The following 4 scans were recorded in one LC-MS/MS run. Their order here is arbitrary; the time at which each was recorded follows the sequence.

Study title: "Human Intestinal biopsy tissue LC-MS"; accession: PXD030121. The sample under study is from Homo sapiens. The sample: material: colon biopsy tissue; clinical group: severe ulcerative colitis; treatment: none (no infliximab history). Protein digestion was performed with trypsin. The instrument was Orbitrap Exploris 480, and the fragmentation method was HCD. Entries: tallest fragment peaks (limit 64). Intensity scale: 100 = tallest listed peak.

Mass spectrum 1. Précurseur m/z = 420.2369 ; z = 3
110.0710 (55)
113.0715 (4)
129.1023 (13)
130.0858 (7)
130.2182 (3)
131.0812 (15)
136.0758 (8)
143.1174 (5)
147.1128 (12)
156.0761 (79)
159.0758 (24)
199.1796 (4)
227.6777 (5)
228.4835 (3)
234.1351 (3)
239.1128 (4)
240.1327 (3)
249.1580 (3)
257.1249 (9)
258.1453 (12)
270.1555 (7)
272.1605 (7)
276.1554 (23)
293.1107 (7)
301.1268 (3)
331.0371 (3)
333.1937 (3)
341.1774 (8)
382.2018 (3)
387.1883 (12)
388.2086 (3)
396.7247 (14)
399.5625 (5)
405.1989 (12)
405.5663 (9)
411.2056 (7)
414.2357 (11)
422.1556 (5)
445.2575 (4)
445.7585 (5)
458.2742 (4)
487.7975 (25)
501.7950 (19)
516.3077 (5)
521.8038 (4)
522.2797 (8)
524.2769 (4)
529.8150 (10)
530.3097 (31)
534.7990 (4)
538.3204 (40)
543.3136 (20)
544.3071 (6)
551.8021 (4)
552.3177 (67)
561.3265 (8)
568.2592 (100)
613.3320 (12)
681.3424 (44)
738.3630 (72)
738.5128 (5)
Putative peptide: RPERPVGPLTH
Confidence in the match: 99%
Ions assigned: immonium H (110.0710), y1 (156.0761), y4++ (234.1351), y2-H2O (239.1128), y2 (257.1249), b4++ (270.1555), b7-NH3++ (388.2086), b7++ (396.7247), prec-H2O+++ (414.2357), b8++ (445.2575), b9++ (501.7950), b4-NH3 (522.2797), y5 (524.2769), b10-H2O++ (543.3136), y10++ (551.8021), b10++ (552.3177)
tR = 9.4 min

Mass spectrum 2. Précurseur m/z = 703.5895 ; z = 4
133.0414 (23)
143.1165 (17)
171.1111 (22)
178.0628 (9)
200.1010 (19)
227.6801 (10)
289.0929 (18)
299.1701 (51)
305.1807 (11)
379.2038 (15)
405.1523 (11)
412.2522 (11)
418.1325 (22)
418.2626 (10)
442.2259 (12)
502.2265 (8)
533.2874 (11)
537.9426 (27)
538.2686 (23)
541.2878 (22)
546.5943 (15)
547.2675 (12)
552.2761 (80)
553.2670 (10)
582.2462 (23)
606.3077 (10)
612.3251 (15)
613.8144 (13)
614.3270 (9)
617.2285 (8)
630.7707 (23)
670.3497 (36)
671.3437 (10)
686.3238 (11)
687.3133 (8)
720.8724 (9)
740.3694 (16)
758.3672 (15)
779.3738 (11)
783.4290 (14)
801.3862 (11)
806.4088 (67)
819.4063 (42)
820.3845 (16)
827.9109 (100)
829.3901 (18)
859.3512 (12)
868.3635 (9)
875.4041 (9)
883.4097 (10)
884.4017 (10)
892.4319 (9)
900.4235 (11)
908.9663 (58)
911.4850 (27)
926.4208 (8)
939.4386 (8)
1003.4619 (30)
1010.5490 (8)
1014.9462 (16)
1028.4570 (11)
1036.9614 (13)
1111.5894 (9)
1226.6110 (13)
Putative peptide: VAQLEAQC[Carbamidomethyl]QEPC[Carbamidomethyl]K[Carbamyl]DTVQIHDITGK
Confidence in the match: 90%
Ions assigned: immonium C(cam) (133.0414), a2 (143.1165), b2 (171.1111), int(AQ) (200.1010), int(QC[Carbamidomethyl]) (289.0929), b3 (299.1701), y3 (305.1807), int(QIH) (379.2038), b4 (412.2522), int(C[Carbamidomethyl]QE) (418.1325), y4 (418.2626), int(AQLE) (442.2259), y5 (533.2874), b5 (541.2878), y14+++ (552.2761), b6 (612.3251), y11++ (613.8144), y6 (670.3497), y13++ (779.3738), y7 (783.4290), y14-NH3++ (819.4063), y14++ (827.9109), b8-NH3 (883.4097), y15++ (892.4319), b8 (900.4235), y8 (911.4850), y9 (1010.5490), b17++ (1014.9462), b9 (1028.4570), y10 (1111.5894), y11 (1226.6110)
tR = 42.8 min

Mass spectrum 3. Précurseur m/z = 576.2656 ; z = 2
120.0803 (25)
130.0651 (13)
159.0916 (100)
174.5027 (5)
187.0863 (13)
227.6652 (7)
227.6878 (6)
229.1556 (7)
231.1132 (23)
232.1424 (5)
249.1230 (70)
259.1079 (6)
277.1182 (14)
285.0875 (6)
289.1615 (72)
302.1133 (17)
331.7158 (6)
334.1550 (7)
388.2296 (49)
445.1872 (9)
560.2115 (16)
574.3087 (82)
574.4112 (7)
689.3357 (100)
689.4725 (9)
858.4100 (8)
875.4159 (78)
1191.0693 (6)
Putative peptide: EFWDWVGGR
Confidence in the match: 99%
Ions assigned: immonium F (120.0803), immonium W (159.0916), y2 (232.1424), a2 (249.1230), b2-H2O (259.1079), b2 (277.1182), y3 (289.1615), int(WD) (302.1133), int(FW) (334.1550), y4 (388.2296), b3-H2O (445.1872), b4-H2O (560.2115), y5 (574.3087), y6 (689.3357), y7 (875.4159)
tR = 69.7 min

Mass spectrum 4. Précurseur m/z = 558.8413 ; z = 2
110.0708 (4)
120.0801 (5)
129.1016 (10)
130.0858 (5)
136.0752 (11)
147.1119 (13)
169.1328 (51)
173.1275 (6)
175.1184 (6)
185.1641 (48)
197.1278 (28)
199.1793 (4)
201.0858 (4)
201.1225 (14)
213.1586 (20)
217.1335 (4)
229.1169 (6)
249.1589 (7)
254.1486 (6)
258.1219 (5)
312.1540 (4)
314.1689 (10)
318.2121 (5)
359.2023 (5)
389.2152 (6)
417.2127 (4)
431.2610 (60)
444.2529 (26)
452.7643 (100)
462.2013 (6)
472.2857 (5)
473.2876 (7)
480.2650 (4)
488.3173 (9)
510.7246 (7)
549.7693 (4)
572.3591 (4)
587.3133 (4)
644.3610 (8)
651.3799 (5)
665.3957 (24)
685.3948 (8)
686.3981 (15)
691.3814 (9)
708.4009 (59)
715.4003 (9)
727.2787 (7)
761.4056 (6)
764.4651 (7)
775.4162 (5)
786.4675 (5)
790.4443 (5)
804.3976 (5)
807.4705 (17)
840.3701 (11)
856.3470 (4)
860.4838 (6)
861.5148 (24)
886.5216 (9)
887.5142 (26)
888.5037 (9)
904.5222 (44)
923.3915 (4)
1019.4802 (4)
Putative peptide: LVPVGYGIK[Carbamyl]K
Confidence in the match: 90%
Ions assigned: y1-H2O (129.1016), y1-NH3 (130.0858), immonium Y (136.0752), y1 (147.1119), int(VP-CO) (169.1328), a2 (185.1641), int(VP) (197.1278), b2 (213.1586), int(PVG) (254.1486), y2 (318.2121), int(PVGY) (417.2127), y8-NH3++ (444.2529), y8++ (452.7643), y4 (488.3173), int(PVGYGI) (587.3133), y5 (651.3799), y6-NH3 (691.3814), y6 (708.4009), y7-NH3 (790.4443), y7 (807.4705), y8 (904.5222)
tR = 39.1 min